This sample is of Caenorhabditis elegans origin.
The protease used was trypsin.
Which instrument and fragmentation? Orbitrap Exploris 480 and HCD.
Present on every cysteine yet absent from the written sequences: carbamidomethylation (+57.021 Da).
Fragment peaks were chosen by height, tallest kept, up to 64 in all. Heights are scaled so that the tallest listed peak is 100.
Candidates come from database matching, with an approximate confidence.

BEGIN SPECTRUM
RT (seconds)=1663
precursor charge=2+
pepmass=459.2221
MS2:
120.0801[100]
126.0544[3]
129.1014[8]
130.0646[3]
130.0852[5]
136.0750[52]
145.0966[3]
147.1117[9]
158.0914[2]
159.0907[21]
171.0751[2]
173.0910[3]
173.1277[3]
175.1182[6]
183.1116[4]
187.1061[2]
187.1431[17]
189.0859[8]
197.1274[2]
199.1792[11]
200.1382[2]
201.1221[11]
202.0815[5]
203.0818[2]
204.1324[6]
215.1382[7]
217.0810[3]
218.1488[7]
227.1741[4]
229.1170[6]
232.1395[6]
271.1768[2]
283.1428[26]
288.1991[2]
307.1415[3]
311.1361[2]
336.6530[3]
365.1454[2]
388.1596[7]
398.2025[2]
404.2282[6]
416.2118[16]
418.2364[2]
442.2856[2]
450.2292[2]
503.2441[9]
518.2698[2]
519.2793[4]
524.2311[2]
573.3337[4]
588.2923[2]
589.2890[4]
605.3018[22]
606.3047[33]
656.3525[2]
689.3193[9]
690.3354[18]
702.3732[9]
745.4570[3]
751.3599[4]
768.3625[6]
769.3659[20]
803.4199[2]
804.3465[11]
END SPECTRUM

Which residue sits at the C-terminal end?
Lysine, symbol K.

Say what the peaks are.
147.11 y1+; 204.13 y2+; 416.21 y4+; 503.24 y5+; 689.32 y6+; 804.35 y7+; 229.12 b2+; 129.10 y1-H2O+; 130.09 y1-NH3+; 187.11 y2-NH3+; 398.20 y4-H2O+; 336.65 y6-NH3++; 201.12 a2+; 159.09 Imm-W

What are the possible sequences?
LDWSPDGK [very strong]

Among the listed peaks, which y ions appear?
y1, y2, y4, y5, y6 and y7.

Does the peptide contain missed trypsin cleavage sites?
No.

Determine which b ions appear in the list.
b2.

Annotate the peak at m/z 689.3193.
m/z 689.3193: y6+, the last 6 residues (WSPDGK), charge 1+.